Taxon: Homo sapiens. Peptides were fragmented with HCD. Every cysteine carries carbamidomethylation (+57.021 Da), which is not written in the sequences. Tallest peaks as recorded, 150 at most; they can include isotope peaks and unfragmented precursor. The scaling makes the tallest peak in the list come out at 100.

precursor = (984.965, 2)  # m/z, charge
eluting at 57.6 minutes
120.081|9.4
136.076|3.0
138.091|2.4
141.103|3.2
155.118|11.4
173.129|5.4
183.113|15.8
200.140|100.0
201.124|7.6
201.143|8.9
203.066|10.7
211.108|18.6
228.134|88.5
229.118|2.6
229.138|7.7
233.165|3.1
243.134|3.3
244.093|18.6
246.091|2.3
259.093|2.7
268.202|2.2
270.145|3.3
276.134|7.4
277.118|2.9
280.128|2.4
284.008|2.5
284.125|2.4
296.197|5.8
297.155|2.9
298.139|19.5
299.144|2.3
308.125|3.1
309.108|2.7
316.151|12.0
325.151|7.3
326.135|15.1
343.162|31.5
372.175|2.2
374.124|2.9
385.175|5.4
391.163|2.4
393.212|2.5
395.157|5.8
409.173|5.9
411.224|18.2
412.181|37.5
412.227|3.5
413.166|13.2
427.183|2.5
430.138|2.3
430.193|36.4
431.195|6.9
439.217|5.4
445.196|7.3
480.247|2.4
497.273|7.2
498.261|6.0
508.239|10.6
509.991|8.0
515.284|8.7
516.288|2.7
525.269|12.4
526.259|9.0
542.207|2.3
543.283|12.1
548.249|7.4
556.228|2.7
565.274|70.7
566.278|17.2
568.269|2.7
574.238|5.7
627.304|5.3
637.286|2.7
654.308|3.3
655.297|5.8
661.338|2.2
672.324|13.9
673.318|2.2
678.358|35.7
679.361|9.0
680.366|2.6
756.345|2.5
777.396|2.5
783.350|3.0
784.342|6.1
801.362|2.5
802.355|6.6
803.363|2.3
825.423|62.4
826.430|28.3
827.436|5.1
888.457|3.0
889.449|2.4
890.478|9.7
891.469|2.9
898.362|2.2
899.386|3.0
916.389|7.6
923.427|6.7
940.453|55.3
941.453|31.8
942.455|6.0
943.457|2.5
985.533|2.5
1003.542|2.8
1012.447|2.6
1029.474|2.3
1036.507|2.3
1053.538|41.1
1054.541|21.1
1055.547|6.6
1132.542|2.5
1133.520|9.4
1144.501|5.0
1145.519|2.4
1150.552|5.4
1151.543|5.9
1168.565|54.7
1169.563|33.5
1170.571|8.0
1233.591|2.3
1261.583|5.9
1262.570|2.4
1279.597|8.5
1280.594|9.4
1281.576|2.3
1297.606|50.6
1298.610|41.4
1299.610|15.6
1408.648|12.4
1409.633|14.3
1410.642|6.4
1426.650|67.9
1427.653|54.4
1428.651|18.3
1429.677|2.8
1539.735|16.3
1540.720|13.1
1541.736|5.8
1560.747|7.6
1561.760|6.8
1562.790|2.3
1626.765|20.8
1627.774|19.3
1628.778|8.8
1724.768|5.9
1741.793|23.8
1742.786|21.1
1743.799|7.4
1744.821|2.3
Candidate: NLDSLEEDLDFLRDQF
Certainty: 99%
Alternative assignments: none
PTMs: none; Explained intensity: 85%; Backbone bonds with an ion: 12 of 15; Source protein: Prefoldin subunit 3 (VBP1, P61758); Organism: Homo sapiens
Peak annotations: 120.081 = immonium F, 173.129 = internal SL-28, 183.113 = internal SL-18, 200.140 = a2, 201.124 = internal SL, 201.143 = a2+i, 203.066 = internal DS, 211.108 = b2-17, 228.134 = b2, 229.118 = internal LD, 229.138 = b2+i, 243.134 = internal LE, 244.093 = internal DQ, 259.093 = internal EE, 276.134 = y2-18, 277.118 = y2-17, 298.139 = internal LDS-18, 299.144 = internal LDS-18+i, 316.151 = internal LDS, 325.151 = b3-18, 326.135 = b3-17, 343.162 = b3, 372.175 = internal LEE, 391.163 = y3-18, 409.173 = y3, 412.181 = b4-18, 413.166 = b4-17, 430.193 = b4, 431.195 = b4+i, 445.196 = internal DSLE, 515.284 = a5, 516.288 = a5+i, 525.269 = b5-18, 543.283 = b5, 548.249 = y4-17, 565.274 = y4, 566.278 = y4+i, 654.308 = b6-18, 655.297 = b6-17, 661.338 = y5-17, 672.324 = b6, 678.358 = y5, 679.361 = y5+i, 680.366 = y5+2i, 783.350 = b7-18, 784.342 = b7-17, 801.362 = b7, 825.423 = y6, 826.430 = y6+i, 827.436 = y6+2i, 916.389 = b8, 923.427 = y7-17, 940.453 = y7, 941.453 = y7+i, 942.455 = y7+2i, 943.457 = y7+3i, 1012.447 = b9-17, 1029.474 = b9, 1036.507 = y8-17, 1053.538 = y8, 1054.541 = y8+i, 1055.547 = y8+2i, 1144.501 = b10, 1150.552 = y9-18, 1151.543 = y9-17, 1168.565 = y9, 1169.563 = y9+i, 1170.571 = y9+2i, 1279.597 = y10-18, 1280.594 = y10-18+i, 1297.606 = y10, 1298.610 = y10+i, 1299.610 = y10+2i, 1408.648 = y11-18, 1409.633 = y11-17, 1410.642 = y11-17+i, 1426.650 = y11, 1427.653 = y11+i, 1428.651 = y11+2i, 1539.735 = y12, 1560.747 = b13, 1561.760 = b13+i, 1626.765 = y13, 1627.774 = y13+i, 1628.778 = y13+2i, 1724.768 = y14-17, 1741.793 = y14, 1742.786 = y14+i, 1743.799 = y14+2i